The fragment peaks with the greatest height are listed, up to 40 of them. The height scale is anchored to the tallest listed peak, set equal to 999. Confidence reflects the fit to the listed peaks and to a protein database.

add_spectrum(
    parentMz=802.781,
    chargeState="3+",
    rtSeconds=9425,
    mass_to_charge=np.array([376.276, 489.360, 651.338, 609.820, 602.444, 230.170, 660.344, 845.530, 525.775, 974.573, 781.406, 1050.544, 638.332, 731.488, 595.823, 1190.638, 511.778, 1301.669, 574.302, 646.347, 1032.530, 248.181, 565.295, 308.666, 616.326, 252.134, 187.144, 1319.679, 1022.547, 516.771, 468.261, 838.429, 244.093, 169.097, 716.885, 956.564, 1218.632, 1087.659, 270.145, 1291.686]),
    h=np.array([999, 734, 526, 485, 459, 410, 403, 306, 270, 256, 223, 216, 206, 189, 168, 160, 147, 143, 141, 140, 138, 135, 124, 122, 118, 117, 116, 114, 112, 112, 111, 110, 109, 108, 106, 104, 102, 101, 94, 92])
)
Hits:
1. (tmt)-DRDVTFSPATIENELIK(tmt) (almost certain, 99%)
Modifications: a TMT 6/10/11-plex tag on the N-terminus and a TMT 6/10/11-plex tag on K17
Calculated mass: 2405.3208 Da
Intensity explained: 88%
Source protein: Mesencephalic astrocyte-derived neurotrophic factor (MANF, P55145)
Protein positions: 46-62
Order taken from the database: D1-D3, V4-S7
Ion assignments: internal PA (169.097); whole tag (230.170); internal EN (244.093); internal PAT-18 (252.134); internal PAT (270.145); b3^2 (308.666); y1 (376.276); y2 (489.360); b7-18^2 (516.771); b7^2 (525.775); b8-18^2 (565.295); b8^2 (574.302); y3 (602.444); b9^2 (609.820); b3 (616.326); b10-18^2 (651.338); b10^2 (660.344); b11^2 (716.885); y4 (731.488); b12^2 (781.406); b13^2 (838.429); y5 (845.530); y6-18 (956.564); y6 (974.573); a7 (1022.547); b7-18 (1032.530); b7 (1050.544); y7 (1087.659); a9 (1190.638); b9 (1218.632); a10 (1291.686); b10-18 (1301.669); b10 (1319.679)

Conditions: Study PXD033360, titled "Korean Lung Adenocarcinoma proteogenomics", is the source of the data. The sample is from Homo sapiens. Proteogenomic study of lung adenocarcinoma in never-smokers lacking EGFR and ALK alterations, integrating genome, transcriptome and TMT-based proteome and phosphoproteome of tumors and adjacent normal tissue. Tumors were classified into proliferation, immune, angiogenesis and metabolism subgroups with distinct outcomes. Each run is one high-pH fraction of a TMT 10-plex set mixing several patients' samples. Recorded for this sample: material: lung tissue; clinical group: never-smoker lung adenocarcinoma without EGFR or ALK alteration; extract: tryptic peptides, high-pH reversed-phase fraction, global proteome; fraction: 5. Protein cleavage by trypsin. The instrument in this experiment was Q Exactive; ions were fragmented by HCD.